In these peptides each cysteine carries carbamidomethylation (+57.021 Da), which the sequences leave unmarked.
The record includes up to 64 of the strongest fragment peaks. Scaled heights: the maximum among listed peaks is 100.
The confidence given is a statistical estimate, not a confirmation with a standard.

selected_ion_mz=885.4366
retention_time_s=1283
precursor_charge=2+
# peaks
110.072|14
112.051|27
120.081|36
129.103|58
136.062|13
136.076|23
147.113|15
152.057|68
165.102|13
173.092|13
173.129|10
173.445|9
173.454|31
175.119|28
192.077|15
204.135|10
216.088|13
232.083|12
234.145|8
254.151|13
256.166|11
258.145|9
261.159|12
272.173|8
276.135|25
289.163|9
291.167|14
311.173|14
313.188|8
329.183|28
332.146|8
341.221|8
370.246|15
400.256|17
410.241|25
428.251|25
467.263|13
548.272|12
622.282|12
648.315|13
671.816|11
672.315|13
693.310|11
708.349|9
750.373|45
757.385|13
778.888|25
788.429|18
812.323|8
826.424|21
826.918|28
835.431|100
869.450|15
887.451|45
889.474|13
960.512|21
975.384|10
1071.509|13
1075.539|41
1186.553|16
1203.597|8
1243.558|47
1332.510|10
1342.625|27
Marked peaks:
129.103: y1-H2O
1243.558: y12
329.183: b4
1342.625: y13
428.251: b5
410.241: b5-H2O
400.256: a5
147.113: y1
869.450: y8
110.072: Imm-H
311.173: b4-H2O
291.167: y3
1071.509: y10
254.151: b3-H2O
672.315: y13++ isotope
173.092: b2
622.282: y12++
548.272: y5
256.166: internal VGV
671.816: y13++
204.135: y2
258.145: internal TVG
313.188: internal GVVG
Possible identities:
1) ATVGVVGN[+0.9840]SDHALEQSGK | 98%
Mods: deamidation on N8; Formula: C73H120N22O29; Mass error: -0.3 ppm; Intensity explained: 33%; Measured neutral mass: 1768.859 Da; Order taken from the database: A1-T2, V3-G4, G7-N8, S9-D10, H11-L13, E14-Q15

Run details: Proteomic stable isotope probing was used to identify active members of mouse cecal microbiota that assimilate carbon from glucose. Cecal microbiota were incubated anaerobically in deoxygenated M9 medium with 100% U-13C glucose, and proteins were analysed by metaproteomics to measure 13C incorporation. The sample: organism: mouse cecal microbiota; treatment: 100% U-13C glucose labelling; medium: deoxygenated M9 medium with 0.3 g/L sodium thioglycolate; setting: anaerobic incubation. Peptides were produced with trypsin as the protease. The mass spectrometer used was Orbitrap Fusion Lumos, with HCD as the fragmentation method.